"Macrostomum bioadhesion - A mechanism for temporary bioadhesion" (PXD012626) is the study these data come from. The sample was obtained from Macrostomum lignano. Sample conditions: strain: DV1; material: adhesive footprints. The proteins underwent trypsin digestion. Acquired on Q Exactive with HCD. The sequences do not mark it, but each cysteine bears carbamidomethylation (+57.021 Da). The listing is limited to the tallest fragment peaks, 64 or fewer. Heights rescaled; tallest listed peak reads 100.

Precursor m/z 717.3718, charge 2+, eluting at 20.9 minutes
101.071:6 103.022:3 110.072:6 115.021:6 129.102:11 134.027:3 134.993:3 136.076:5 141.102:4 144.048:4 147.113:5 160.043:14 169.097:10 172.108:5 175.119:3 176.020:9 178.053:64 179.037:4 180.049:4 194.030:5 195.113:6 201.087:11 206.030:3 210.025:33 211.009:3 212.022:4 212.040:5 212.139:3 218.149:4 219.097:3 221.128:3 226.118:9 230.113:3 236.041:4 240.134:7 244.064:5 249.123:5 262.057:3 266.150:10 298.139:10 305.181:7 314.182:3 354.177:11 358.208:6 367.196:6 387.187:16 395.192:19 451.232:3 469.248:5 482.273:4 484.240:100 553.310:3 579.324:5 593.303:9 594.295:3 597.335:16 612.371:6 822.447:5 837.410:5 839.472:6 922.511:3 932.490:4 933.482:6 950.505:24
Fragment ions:
101.071 Imm-Q
201.087 y2-H2O
212.139 b2-H2O
219.097 y2
240.134 internal PAA
266.150 internal PPA
298.139 internal PAE
354.177 internal PQQ
358.208 b3
387.187 y4
395.192 internal PPAE
451.232 internal PQQP
484.240 y5
579.324 b6-H2O
593.303 internal PAAPQQ
597.335 b6
822.447 b8
837.410 y8
922.511 a9
932.490 b9-H2O
933.482 b9-NH3
950.505 b9
Match: KTQPAAPQQPPAEA
ID confidence: 90%
Other possibilities: nothing close
Modified residues: none
Calculated mass: 1432.7310 Da
Precursor error: -1.4 ppm
Intensity explained: 49%
Backbone bonds with an ion: 6 of 13
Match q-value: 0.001
Protein: Plectin/eS10 N-terminal domain-containing protein (BOX15_Mlig022851g5, A0A267EKI7)